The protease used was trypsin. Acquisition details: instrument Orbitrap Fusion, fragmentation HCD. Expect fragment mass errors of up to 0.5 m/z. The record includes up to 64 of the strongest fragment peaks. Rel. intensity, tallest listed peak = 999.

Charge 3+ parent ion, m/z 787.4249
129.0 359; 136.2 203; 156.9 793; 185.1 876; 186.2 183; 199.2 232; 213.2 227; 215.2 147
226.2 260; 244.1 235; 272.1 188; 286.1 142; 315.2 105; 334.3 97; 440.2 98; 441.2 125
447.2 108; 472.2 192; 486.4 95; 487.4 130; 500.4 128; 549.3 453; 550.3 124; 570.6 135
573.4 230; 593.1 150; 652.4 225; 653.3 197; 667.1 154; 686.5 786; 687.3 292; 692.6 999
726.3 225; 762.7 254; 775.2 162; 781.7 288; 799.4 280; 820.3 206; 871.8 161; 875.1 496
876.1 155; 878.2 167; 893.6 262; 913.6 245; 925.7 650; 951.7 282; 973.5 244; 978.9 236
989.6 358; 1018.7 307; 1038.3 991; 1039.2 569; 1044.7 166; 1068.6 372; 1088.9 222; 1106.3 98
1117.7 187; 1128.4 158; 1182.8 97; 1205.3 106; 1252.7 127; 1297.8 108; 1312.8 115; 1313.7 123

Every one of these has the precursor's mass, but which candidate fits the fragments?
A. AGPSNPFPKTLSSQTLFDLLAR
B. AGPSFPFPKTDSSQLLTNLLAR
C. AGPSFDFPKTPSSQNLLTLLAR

AGPSFDFPKTPSSQNLLTLLAR (C). Per candidate, the matched b and y ions number 3 for A, 7 for B and 12 for C.

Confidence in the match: 99%
Peak labels: y4 at 472.2 | y6 at 686.5 | y7 at 799.4 | y8 at 913.6 | y12 at 1312.8 | y15++ at 820.3 | y16++ at 893.6 | b2 at 129.0 | b3 at 226.2 | y5 or b11++ at 573.4 | y6 13C at 687.3